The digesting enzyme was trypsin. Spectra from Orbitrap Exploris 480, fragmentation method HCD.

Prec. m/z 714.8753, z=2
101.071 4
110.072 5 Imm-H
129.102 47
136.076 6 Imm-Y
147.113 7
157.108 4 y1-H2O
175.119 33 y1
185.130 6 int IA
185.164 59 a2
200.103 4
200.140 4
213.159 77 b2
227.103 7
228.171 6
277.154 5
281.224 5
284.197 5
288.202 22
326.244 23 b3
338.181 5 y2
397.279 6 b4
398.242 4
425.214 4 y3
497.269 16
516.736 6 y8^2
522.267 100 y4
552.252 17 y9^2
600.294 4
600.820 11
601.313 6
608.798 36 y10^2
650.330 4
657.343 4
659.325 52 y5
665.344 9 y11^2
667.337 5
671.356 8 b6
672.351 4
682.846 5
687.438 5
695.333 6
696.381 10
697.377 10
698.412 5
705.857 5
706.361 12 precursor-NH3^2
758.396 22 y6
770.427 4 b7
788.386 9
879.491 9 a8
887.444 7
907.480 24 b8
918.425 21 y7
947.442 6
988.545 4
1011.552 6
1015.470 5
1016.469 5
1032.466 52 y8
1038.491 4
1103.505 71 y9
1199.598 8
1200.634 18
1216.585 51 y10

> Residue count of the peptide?
It has 12 residues.

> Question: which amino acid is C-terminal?
R (arginine).

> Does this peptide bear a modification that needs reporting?
Yes, the following: carbamidomethylation on C6.

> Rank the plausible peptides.
VIIANC(+57.02)VHPSYR (prob. 99%)

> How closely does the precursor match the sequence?
That is an error of +1.2 ppm, since the calculated m/z is 714.8745.

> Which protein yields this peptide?
Coenzyme A transferase (pRL90030, Q1M8K6, Rhizobium johnstonii), residues 446 to 457 (other genes whose proteins hold it: 1).

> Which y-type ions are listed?
y1, y2, y3, y4, y5, y6, y7, y8, y9, y10 and y11.

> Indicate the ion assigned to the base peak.
Peak m/z 522.267 -> y4: the last 4 residues (PSYR), charge 1+.